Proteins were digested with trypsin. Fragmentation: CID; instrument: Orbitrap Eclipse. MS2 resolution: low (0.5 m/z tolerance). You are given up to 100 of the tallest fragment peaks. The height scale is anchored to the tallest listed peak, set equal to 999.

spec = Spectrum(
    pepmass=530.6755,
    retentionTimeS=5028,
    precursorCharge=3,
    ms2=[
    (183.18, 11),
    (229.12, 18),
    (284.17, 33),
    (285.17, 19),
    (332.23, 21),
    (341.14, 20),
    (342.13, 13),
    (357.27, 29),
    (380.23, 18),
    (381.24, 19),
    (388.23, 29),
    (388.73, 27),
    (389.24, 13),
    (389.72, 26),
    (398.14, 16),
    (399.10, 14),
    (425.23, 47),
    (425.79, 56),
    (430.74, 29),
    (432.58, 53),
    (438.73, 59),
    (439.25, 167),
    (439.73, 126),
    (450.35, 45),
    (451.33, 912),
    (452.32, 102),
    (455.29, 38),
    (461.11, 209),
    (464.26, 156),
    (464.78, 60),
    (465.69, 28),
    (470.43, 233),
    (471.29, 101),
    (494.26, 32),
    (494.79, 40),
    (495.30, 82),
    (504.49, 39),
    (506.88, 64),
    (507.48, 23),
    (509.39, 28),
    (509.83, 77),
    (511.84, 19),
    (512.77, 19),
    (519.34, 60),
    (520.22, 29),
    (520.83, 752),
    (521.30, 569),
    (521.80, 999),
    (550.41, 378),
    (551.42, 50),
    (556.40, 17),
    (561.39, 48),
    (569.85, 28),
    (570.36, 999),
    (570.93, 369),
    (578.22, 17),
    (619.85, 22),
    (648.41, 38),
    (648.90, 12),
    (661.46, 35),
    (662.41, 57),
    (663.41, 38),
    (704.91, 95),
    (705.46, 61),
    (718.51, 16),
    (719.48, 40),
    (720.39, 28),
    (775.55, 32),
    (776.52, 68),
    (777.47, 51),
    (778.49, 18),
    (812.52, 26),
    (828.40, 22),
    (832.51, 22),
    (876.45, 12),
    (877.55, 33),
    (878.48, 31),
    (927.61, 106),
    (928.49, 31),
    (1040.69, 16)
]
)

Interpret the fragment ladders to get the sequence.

The precursor sits at m/z 530.6755 with charge 3+, so the neutral mass is 1589.005 Da.

y series read C-terminus first; origin at water plus a proton (19.018):
y1 451.33: +432.31 = K(+304.21)
y2 550.41: +99.08 = V
y? 877.55: +327.14 = a stretch of undetermined residues
Intact peptide (MH+) less the final y ion: 712.46 = a stretch of undetermined residues

b series, N-terminal end first, starting from the mass of a proton (1.007):
b2 519.34: +518.33 = a mass that would fit D + V, or L/I + T, after taking off the terminal +304.21
b? 812.52: +293.18 = a mass that would fit H + R
b? 927.61: +115.09 = D
b? 1040.69: +113.08 = L/I
What remains between the final b ion and the whole peptide (MH+, less water)? 531.31 = a mass that would fit K(+304.21) + V

From b 519.34, y 877.55 and the neutral mass: 194.13 = a mass that would fit G + H, or P + P
From b 812.52, y 877.55 and the neutral mass: 99.05 = V

That gives {518.33}{194.13}VDLVK[+304.2071]; these steps do not settle the rest. L stands for leucine or isoleucine, which have the same mass.

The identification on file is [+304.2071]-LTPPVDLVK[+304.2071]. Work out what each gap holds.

The gap of 518.33 is [+304.2071]-LT, calculated 518.339.
The gap of 194.13 is PP, calculated 194.106.
The whole peptide comes to 1589.005 Da, against 1589.005 measured.

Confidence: very strong, 99%
Fragment annotation:
451.33: y1 +K[+304.2071]
550.41: y2 +V
877.55: y5 +VDL
439.25: y5++
519.34: b2 +[+304.2071]-LT
357.27: b4++ +PP
812.52: b5 +V
927.61: b6 +D
464.26: b6++
1040.69: b7 +L
520.83: b7++
570.36: b8++ +V
452.32: y1 isotope
551.42: y2 isotope
928.49: b6 isotope